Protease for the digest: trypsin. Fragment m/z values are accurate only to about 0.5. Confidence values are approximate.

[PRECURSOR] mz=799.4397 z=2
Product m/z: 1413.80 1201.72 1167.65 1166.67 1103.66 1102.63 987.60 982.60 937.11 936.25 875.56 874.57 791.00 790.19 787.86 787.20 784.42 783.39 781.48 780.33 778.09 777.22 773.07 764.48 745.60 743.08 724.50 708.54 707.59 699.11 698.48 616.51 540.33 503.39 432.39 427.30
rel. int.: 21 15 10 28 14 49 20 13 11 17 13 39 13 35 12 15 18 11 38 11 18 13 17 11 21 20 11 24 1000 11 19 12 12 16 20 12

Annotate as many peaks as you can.
y_4 at 432.39, y_5 +A at 503.39, y_6 +L at 616.51, y_7 +E at 745.60, y_8 +E at 874.57, y_9 +I at 987.60, y_10 +D at 1102.63, y_13 +PDV at 1413.80, y_13++ at 707.59, y_14++ +A at 743.08, b_7 at 724.50, b_11 at 1166.67, y_8 13C at 875.56, y_10 13C at 1103.66, b_11 13C at 1167.65

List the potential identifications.
LAPDVDIEELAALTK 0.99

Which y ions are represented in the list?
y4, y5, y6, y7, y8, y9, y10, y13 and y14.

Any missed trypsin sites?
There are none.

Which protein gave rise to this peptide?
Vesicle-fusing ATPase (CGI_10008099, K1P7K8), residues 422 to 436 (shared; other genes: 2).

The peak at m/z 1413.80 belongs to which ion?
Peak m/z 1413.80 -> y_13: the last 13 residues (PDVDIEELAALTK), charge 1+.